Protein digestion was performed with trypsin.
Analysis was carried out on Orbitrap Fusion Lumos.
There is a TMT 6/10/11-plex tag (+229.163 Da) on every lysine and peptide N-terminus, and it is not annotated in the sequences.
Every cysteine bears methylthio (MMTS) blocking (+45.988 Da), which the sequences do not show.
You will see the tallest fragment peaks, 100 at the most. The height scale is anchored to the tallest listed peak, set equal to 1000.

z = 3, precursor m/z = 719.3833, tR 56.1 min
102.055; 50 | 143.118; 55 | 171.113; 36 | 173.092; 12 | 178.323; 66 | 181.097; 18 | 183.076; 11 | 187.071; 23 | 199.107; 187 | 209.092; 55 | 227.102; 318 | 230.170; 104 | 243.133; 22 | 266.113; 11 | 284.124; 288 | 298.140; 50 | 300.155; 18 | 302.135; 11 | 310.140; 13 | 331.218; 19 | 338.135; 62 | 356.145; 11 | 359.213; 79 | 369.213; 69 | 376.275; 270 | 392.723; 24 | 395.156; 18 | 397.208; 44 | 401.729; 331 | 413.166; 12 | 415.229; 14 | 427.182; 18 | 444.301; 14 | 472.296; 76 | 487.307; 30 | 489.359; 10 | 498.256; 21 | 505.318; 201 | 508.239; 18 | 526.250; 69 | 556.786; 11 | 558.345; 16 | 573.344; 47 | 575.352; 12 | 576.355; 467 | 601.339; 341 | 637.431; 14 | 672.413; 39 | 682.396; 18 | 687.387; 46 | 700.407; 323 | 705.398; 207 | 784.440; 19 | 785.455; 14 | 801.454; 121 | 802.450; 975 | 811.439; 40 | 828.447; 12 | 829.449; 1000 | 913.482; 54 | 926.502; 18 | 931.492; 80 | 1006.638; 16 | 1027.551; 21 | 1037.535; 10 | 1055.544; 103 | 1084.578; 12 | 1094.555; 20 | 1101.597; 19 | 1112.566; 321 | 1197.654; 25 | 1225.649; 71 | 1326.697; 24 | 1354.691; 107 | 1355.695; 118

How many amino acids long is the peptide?
Residues: 15.

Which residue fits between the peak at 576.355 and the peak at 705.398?
The gap amounts to 129.043; the matching residue is glutamate (E) at residue mass 129.043.

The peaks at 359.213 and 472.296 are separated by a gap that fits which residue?
The gap comes to 113.083. The residue that fits is leucine or isoleucine (L/I), residue mass 113.084.

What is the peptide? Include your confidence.
Q[Deamidated]LEVEPEGLEPEAEK 99%

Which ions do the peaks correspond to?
{"immonium E": 102.055, "int GL-CO": 143.118, "int GL": 171.113, "int EG": 187.071, "int EP-CO": 199.107, "int EP-H2O": 209.092, "int EP": 227.102, "intact tag": 230.170, "int LE": 243.133, "int PEG-H2O": 266.113, "int PEG": 284.124, "int PEA": 298.140, "int EGL": 300.155, "a1": 331.218, "int EPE-H2O": 338.135, "int EPE": 356.145, "b1": 359.213, "y1": 376.275, "y5-H2O++": 392.723, "int PEGL": 397.208, "y5++": 401.729, "int EPEG": 413.166, "int EPEA": 427.182, "a2": 444.301, "b2": 472.296, "y2-H2O": 487.307, "y2": 505.318, "int PEGLE": 526.250, "y3-H2O": 558.345, "a3": 573.344, "y3": 576.355, "b3": 601.339, "a4": 672.413, "b4-H2O": 682.396, "y4-H2O": 687.387, "b4": 700.407, "y4": 705.398, "y5-H2O": 784.440, "a5": 801.454, "y5": 802.450, "b5-H2O": 811.439, "b5": 829.449, "y6-H2O": 913.482, "b6": 926.502, "y6": 931.492, "y7-NH3": 1027.551, "b7-H2O": 1037.535, "b7": 1055.544, "y8-NH3": 1084.578, "b8-H2O": 1094.555, "y8": 1101.597, "b8": 1112.566, "a9": 1197.654, "b9": 1225.649, "a10": 1326.697, "b10": 1354.691, "b10 isotope": 1355.695}

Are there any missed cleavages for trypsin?
No.

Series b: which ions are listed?
b1, b2, b3, b4, b5, b6, b7, b8, b9 and b10.